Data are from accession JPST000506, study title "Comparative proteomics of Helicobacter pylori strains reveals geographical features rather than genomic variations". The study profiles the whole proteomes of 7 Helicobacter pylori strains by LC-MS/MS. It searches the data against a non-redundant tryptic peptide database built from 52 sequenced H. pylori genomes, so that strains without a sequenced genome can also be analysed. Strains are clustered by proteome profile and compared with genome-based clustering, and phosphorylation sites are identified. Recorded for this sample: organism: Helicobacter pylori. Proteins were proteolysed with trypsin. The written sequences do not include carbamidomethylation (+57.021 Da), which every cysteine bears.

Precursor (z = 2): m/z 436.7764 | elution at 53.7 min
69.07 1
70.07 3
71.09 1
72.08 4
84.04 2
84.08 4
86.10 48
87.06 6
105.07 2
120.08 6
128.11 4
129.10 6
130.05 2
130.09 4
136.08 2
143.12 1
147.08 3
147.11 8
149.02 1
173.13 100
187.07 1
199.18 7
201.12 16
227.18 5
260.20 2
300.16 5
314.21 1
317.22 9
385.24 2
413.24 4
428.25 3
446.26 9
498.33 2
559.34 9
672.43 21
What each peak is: immonium E-18 84.04, immonium K-17 84.08, immonium L/I 86.10, y1-18 129.10, y1-17 130.09, y1 147.11, a2 173.13, int EG 187.07, int IL-28 199.18, b2 201.12, int IL 227.18, y2 260.20, int LEG 300.16, b3 314.21, y3 317.22, int LLEG 413.24, y4-18 428.25, y4 446.26, y5 559.34, y6 672.43
Top hit: SILLEGLK
Confidence: 99%
Other possibilities: none close
Formula: C40H73N9O12
Mass error: +0.4 ppm
Backbone bonds with an ion: 6 of 7
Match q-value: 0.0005
From protein: Glutamine--fructose-6-phosphate aminotransferase [isomerizing] (glmS, Q9ZJ94)
Position in protein: 15-22
Taxon: Helicobacter pylori
Neutral mass: 871.538 Da